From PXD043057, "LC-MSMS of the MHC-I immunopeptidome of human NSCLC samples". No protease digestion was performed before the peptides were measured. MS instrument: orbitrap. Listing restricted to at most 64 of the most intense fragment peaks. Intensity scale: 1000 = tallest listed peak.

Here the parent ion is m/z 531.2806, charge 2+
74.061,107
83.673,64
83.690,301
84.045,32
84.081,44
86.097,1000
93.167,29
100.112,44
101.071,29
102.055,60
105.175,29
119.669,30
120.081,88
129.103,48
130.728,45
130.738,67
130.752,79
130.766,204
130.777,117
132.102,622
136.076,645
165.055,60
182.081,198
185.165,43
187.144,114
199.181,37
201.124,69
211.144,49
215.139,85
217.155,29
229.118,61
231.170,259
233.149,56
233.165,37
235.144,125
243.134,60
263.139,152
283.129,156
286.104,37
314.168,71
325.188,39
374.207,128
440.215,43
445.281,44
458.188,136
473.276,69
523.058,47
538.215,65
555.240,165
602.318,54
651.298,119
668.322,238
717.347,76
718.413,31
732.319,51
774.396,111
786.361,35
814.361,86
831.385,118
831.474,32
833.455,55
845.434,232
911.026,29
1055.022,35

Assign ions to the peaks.
- 132.102: y1 +L
- 231.170: y2 +V
- 718.413: y6
- 229.118: b2 +VE
- 458.188: b4 +DN
- 555.240: b5 +P
- 668.322: b6 +L
- 831.385: b7 +Y
- 538.215: b5-NH3
- 651.298: b6-NH3
- 814.361: b7-NH3
- 201.124: a2
- 211.144: internal-PL
- 235.144: internal-YV-CO
- 263.139: internal-YV
- 325.188: internal-NPL
- 374.207: internal-PLY
- 440.215: internal-DNPL
- 473.276: internal-PLYV
- 84.045: E-H2O immonium
- 86.097: L/I immonium
- 102.055: E immonium
- 136.076: Y immonium

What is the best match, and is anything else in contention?
VEDNPLYVL
Posterior probability: 99%